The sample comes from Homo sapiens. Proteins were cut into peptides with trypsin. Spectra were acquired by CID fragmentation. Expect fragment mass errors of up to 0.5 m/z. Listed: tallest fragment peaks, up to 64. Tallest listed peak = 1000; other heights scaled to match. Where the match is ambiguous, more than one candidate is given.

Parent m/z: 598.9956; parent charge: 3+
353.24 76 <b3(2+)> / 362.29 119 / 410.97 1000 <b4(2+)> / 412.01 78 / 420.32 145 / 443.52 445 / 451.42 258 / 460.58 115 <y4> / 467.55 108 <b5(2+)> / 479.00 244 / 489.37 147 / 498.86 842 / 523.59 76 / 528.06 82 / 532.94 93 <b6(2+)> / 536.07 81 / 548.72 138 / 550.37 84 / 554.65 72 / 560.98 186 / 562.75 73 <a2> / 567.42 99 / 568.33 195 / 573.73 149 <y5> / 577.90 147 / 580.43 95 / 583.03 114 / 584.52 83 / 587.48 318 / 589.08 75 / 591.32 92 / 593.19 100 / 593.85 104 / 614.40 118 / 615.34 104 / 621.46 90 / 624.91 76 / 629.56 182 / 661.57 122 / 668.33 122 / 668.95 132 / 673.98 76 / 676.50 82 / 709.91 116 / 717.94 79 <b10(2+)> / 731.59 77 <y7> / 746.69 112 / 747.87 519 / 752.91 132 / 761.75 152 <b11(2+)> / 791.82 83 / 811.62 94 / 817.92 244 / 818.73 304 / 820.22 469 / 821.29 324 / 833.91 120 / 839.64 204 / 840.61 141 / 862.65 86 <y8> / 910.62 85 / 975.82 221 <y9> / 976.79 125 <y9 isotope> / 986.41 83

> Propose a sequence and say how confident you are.
(tmtpro)-ERDDLMSALVSVR
Confidence: 0.95

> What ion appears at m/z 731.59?
The ion observed at m/z 731.59 is y7. It represents the last 7 residues (SALVSVR), charge 1+.

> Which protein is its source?
Serologically defined colon cancer antigen 8 (SDCCAG8, Q86SQ7), residues 311 to 323.